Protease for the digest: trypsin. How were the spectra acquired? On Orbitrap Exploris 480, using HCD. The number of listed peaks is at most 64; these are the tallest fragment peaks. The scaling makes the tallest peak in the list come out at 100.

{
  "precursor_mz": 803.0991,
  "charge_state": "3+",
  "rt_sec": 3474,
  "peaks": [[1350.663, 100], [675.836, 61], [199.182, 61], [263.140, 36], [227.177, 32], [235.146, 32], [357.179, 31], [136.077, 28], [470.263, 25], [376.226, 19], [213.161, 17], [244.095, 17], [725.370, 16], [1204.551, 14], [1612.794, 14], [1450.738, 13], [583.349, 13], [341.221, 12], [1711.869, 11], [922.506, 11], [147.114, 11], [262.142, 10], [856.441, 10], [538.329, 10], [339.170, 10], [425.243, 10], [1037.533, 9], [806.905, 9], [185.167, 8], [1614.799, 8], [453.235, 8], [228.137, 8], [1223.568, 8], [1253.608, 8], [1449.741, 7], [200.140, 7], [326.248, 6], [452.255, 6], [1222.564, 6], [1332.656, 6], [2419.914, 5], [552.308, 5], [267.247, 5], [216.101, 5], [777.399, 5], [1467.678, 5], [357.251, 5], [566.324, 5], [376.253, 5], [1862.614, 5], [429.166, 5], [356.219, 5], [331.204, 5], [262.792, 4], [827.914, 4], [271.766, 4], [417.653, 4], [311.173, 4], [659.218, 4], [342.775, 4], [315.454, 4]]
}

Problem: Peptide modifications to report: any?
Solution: None to report.

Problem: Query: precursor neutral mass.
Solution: With 1.00728 as the proton mass, (m/z − 1.00728) × 3 = 2406.275 Da.

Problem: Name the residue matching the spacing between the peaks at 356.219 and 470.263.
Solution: The step is 114.044; asparagine (N) has residue mass 114.043 and matches it.

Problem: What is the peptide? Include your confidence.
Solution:
1) LIENLIVYVPTDDDRLYIDK (prob. 99%)

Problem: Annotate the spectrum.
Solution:
147.114 → y1 +K
262.142 → y2 +D
922.506 → y7
1037.533 → y8 +D
1253.608 → y10 +TD
1350.663 → y11 +P
675.836 → y11++
1449.741 → y12 +V
725.370 → y12++
1612.794 → y13 +Y
806.905 → y13++
1711.869 → y14 +V
856.441 → y14++
227.177 → b2 +LI
356.219 → b3 +E
470.263 → b4 +N
583.349 → b5 +L
1332.656 → y11-H2O
452.255 → b4-H2O
453.235 → b4-NH3
566.324 → b5-NH3
199.182 → a2
185.167 → int. IV-CO
200.140 → int. NL-CO
213.161 → int. IV
216.101 → int. EN-CO
228.137 → int. NL
235.146 → int. VY-CO
244.095 → int. EN
263.140 → int. VY
326.248 → int. LIV
339.170 → int. IEN-H2O
341.221 → int. NLI
357.179 → int. IEN
376.226 → int. IVY
429.166 → int. PTDD
136.077 → immonium Y